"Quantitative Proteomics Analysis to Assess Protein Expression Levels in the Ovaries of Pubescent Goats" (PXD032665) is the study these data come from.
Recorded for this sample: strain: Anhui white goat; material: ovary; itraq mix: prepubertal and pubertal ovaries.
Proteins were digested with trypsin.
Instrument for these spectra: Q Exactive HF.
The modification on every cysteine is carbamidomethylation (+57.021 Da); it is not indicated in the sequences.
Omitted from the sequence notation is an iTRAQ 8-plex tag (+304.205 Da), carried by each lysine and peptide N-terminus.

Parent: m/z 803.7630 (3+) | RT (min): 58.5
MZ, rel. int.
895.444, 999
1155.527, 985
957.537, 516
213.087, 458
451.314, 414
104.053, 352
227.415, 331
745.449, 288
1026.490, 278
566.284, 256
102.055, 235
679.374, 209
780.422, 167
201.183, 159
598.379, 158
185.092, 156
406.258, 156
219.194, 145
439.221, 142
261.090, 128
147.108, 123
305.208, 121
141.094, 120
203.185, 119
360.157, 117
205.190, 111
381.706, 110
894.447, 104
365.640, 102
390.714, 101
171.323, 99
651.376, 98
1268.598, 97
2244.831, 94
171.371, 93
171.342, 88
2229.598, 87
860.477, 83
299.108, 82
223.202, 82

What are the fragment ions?
immonium E = 102.055; immonium M = 104.053; internal-PD-CO = 185.092; internal-PD = 213.087; internal-ME = 261.090; whole tag = 305.208; b1 = 406.258; y1 = 451.314; b2 = 566.284; y2 = 598.379; a3 = 651.376; b3 = 679.374; y3 = 745.449; b4 = 780.422; y4 = 860.477; b5 = 895.444; y5 = 957.537; b6 = 1026.490; b7 = 1155.527; b8 = 1268.598

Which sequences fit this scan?
TCITDMELALPDFFK (fairly high)

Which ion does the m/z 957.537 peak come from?
m/z 957.537 is identified as y5, representing the last 5 residues (PDFFK), charge 1+.